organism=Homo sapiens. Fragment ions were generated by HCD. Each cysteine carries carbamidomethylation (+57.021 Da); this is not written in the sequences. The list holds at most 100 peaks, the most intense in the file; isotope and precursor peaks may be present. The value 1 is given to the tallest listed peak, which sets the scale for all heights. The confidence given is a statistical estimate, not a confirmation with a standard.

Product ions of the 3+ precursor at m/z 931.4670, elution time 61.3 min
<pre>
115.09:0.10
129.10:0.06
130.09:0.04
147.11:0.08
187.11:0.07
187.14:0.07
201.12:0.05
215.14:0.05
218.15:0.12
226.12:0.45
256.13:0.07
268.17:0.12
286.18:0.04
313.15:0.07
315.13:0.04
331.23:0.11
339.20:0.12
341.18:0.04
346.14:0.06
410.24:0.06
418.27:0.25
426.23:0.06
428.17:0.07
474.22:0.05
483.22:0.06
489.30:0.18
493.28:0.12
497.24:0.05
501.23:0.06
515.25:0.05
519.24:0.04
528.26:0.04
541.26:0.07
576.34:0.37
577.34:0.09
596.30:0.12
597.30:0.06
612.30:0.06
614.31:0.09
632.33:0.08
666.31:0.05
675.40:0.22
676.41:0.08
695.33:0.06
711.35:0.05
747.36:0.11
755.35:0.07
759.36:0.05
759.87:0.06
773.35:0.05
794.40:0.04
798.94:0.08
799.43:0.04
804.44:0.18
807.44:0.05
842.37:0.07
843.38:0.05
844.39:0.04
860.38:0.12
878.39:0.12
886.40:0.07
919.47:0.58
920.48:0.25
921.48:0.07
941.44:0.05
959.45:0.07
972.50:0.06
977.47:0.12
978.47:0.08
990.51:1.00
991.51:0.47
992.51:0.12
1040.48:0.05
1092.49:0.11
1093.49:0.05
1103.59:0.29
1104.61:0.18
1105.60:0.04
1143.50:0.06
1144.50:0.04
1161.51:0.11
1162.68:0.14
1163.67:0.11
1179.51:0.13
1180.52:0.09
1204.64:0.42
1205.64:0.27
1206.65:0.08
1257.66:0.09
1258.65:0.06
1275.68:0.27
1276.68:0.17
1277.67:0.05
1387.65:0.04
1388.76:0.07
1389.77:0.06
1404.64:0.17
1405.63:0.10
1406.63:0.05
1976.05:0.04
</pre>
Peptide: VSSTGSIDMVDSPQLATLADEVSASLAK, probability 99%
Theoretical neutral mass: 2791.3797 Da
Precursor error: -0.2 ppm
Explained intensity: 77%
Source protein: Microtubule-associated protein tau (MAPT, P10636)
Position in protein: 728-755
Taxon: Homo sapiens
Explained peaks:
147.11,y1
218.15,y2
331.23,y3
418.27,y4
489.30,y5
576.34,y6
675.40,y7
804.44,y8
919.47,y9
990.51,y10
1103.59,y11
1204.64,y12
1275.68,y13
1388.76,y14
807.44,y16++
187.11,b2
519.24,b6
632.33,b7
747.36,b8
878.39,b9
977.47,b10
1092.49,b11
1179.51,b12
1404.64,b14
129.10,y1-H2O
130.09,y1-NH3
201.12,y2-NH3
972.50,y10-H2O
1257.66,y13-H2O
1258.65,y13-NH3
256.13,b3-H2O
501.23,b6-H2O
614.31,b7-H2O
860.38,b9-H2O
959.45,b10-H2O
1161.51,b12-H2O
187.14,internal TL-CO
215.14,internal TL
226.12,internal PQ
268.17,internal LAT-H2O
286.18,internal LAT
313.15,internal SPQ
339.20,internal PQL
346.14,internal DMV
410.24,internal PQLA
426.23,internal SPQL
577.34,y6 iso1
676.41,y7 iso1
920.48,y9 iso1
921.48,y9 iso2
978.47,b10 iso1
991.51,y10 iso1
992.51,y10 iso2
1093.49,b11 iso1
1180.52,b12 iso1
1205.64,y12 iso1
1206.65,y12 iso2
1276.68,y13 iso1
1389.77,y14 iso1